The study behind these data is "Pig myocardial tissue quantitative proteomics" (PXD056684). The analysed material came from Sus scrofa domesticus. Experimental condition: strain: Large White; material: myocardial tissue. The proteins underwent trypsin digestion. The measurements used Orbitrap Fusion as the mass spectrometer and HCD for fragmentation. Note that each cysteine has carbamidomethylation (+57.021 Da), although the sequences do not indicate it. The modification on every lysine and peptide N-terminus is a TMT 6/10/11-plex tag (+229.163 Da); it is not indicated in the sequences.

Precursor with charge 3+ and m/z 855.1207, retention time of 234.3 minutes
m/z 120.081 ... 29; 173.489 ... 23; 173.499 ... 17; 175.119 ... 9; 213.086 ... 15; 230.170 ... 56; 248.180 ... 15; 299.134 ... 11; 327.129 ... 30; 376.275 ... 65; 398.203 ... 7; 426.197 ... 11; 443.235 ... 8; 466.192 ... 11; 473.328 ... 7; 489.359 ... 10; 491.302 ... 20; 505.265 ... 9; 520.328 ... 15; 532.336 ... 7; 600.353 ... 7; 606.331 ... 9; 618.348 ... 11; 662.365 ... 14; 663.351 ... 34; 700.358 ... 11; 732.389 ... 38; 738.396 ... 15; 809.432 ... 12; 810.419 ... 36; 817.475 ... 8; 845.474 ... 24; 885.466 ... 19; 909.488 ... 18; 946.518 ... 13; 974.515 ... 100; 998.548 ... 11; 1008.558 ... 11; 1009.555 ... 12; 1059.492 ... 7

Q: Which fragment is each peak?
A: [(974.515, "b7+"), (376.275, "y1+"), (230.170, "intact tag"), (732.389, "b5+"), (810.419, "y5+"), (663.351, "y4+"), (327.129, "internal PDN"), (120.081, "imm(F)"), (845.474, "b6+"), (491.302, "y2+"), (909.488, "y6+"), (213.086, "internal PD"), (946.518, "a7+"), (1009.555, "y7+ 13C"), (426.197, "internal PDNV"), (618.348, "b4+"), (1008.558, "y7+"), (505.265, "b3+"), (606.331, "y3+"), (817.475, "a6+")]

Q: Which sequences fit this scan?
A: GMSLNLEPDNVGVVVFGN[Deamidated]DK 99%

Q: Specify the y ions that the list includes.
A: y1, y2, y3, y4, y5, y6 and y7.

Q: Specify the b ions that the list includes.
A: b3, b4, b5, b6 and b7.

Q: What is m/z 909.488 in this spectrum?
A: Ion: y6+. m/z: 909.488. Corresponds to the last 6 residues (VFGNDK), charge 1+.

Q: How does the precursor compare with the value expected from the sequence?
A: Calculated m/z: 855.1208; error: -0.1 ppm.